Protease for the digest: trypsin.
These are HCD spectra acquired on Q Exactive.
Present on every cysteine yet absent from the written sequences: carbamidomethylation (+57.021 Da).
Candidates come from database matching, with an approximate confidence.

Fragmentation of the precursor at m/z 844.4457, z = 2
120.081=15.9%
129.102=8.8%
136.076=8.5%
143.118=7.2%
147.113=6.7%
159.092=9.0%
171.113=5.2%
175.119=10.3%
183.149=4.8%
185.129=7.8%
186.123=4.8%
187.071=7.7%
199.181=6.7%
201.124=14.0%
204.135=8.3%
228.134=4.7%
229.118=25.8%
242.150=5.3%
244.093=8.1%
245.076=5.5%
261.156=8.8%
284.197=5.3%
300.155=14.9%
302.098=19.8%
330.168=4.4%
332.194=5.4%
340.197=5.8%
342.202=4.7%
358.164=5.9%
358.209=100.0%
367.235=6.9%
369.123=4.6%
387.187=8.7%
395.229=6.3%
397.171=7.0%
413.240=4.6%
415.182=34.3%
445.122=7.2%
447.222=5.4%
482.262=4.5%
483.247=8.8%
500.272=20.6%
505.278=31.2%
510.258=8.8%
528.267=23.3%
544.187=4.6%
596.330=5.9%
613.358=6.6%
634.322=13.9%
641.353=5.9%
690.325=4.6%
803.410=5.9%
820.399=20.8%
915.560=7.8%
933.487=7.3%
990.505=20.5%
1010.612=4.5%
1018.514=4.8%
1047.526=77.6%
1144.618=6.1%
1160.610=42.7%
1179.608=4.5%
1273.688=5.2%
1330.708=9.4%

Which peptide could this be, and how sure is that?
LDEGLLGGLWEFPGGK (fairly high)

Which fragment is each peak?
F immonium at 120.081, y1-H2O at 129.102, int. GL-CO at 143.118, y1 at 147.113, W immonium at 159.092, int. GL at 171.113, y2-H2O at 186.123, int. EG at 187.071, a2 at 201.124, y2 at 204.135, int. LGG at 228.134, b2 at 229.118, int. DE at 245.076, y3 at 261.156, int. GLL at 284.197, int. EGL at 300.155, int. DEG at 302.098, a3 at 330.168, y4-H2O at 340.197, b3 at 358.164, y4 at 358.209, a4 at 387.187, b4-H2O at 397.171, int. EGLL at 413.240, b4 at 415.182, a5 at 500.272, y5 at 505.278, b5-H2O at 510.258, b5 at 528.267, a6 at 613.358, y6 at 634.322, b6 at 641.353, y7 at 820.399, y8 at 933.487, y9 at 990.505, y10 at 1047.526, y11 at 1160.610, y12 at 1273.688, y13 at 1330.708

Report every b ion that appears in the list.
b2, b3, b4, b5 and b6.